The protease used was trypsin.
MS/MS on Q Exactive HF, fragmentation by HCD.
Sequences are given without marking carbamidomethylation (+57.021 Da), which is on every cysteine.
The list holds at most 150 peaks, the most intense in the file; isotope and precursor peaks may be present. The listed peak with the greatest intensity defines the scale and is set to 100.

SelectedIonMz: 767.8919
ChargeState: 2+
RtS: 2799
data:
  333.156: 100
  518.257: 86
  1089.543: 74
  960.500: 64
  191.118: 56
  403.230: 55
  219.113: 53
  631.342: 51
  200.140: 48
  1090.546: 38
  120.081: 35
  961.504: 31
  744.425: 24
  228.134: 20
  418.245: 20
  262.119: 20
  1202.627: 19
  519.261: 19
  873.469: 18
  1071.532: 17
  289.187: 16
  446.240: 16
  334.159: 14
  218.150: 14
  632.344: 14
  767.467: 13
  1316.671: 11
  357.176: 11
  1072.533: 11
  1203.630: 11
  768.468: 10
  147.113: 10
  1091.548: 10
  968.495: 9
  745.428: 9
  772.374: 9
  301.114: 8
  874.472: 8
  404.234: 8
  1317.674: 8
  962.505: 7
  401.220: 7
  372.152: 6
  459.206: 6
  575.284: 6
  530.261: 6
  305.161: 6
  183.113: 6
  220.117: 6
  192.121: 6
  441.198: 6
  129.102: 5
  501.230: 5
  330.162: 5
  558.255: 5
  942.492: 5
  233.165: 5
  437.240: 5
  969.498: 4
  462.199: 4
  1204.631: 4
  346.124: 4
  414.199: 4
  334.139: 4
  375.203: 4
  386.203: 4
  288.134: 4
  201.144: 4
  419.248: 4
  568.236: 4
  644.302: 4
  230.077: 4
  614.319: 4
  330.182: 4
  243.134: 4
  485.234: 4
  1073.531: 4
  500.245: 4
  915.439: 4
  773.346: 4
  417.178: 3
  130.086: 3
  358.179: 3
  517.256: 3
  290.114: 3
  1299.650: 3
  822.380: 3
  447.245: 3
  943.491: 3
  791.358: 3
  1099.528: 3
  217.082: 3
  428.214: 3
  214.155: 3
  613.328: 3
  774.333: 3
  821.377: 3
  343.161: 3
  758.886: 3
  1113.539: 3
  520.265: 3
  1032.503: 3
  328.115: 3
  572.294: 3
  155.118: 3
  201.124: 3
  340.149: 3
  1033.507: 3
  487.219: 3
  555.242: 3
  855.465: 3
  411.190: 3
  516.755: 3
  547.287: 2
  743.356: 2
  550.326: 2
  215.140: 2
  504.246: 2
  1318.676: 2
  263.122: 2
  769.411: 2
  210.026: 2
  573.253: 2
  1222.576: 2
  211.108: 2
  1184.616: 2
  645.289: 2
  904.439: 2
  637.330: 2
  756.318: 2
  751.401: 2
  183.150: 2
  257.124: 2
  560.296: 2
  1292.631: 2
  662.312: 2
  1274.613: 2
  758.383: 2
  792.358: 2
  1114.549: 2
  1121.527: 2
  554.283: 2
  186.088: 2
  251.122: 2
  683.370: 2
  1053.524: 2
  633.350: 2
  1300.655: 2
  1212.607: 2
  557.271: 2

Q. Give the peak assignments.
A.
| m/z | ion |
|---|---|
| 333.156 | b3 |
| 518.257 | y5 |
| 1089.543 | y10 |
| 960.500 | y9 |
| 191.118 | a2 |
| 403.230 | y4 |
| 219.113 | b2 |
| 631.342 | y6 |
| 200.140 | y2-H2O |
| 1090.546 | y10 13C |
| 120.081 | imm(F) |
| 961.504 | y9 13C |
| 744.425 | y7 |
| 228.134 | int NI |
| 418.245 | a4 |
| 262.119 | int FN |
| 1202.627 | y11 |
| 519.261 | y5 13C |
| 873.469 | y8 |
| 1071.532 | y10-H2O |
| 289.187 | y3 |
| 446.240 | b4 |
| 334.159 | b3 13C |
| 218.150 | y2 |
| 632.344 | y6 13C |
| 1316.671 | y12 |
| 357.176 | int NIE |
| 1072.533 | y10-H2O 13C |
| 1203.630 | y11 13C |
| 147.113 | y1 |
| 1091.548 | y10 13C2 |
| 745.428 | y7 13C |
| 301.114 | int N[Deamidated]NA |
| 874.472 | y8 13C |
| 404.234 | y4 13C |
| 1317.674 | y12 13C |
| 962.505 | y9 13C2 |
| 372.152 | int N[Deamidated]NAA |
| 459.206 | int IESE |
| 575.284 | b5 |
| 305.161 | a3 |
| 220.117 | b2 13C |
| 192.121 | a2 13C |
| 129.102 | y1-H2O |
| 501.230 | y5-NH3 |
| 558.255 | b5-NH3 |
| 942.492 | y9-H2O |
| 437.240 | y8(2+) |
| 1204.631 | y11 13C2 |
| 346.124 | int ESE |
| 414.199 | int IN[Deamidated]NA |
| 375.203 | int FNI |
| 386.203 | y4-NH3 |
| 201.144 | y2-H2O 13C |
| 419.248 | a4 13C |
| 644.302 | b6-H2O |
| 230.077 | int N[Deamidated]N |
| 614.319 | y6-NH3 |
| 243.134 | int IE |
| 1073.531 | y10-H2O 13C2 |
| 773.346 | b7-H2O |
| 130.086 | y1-NH3 |
| 358.179 | int NIE 13C |
| 1299.650 | y12-NH3 |
| 447.245 | b4 13C |
| 943.491 | y9-H2O 13C |
| 791.358 | b7 |
| 217.082 | int ES |
| 774.333 | b7-NH3 |
| 343.161 | int IN[Deamidated]N |
| 758.886 | p-H2O(2+) |
| 520.265 | y5 13C2 |
| 328.115 | int ESE-H2O |
| 201.124 | y2-NH3 |
| 855.465 | y8-H2O |
| 547.287 | a5 |
| 215.140 | int IE-CO |
| 504.246 | int FNIE |
| 1318.676 | y12 13C2 |
| 263.122 | int FN 13C |
| 1184.616 | y11-H2O |
| 645.289 | b6-NH3 |
| 904.439 | b8 |
| 257.124 | int NAA |
| 662.312 | b6 |
| 792.358 | b7 13C |
| 186.088 | int NA |
| 633.350 | y6 13C2 |
| 1300.655 | y12-NH3 13C |
| 557.271 | b5-H2O |

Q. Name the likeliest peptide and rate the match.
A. AFNIESEIIN[Deamidated]NAAK
Posterior probability: 0.98
Close rivals: nothing close

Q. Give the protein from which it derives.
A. Anti-sigma factor antagonist (slr1859, P73609), residues 2 to 15.

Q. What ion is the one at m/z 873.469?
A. m/z 873.469: y8, the last 8 residues (EIINNAAK), charge 1+.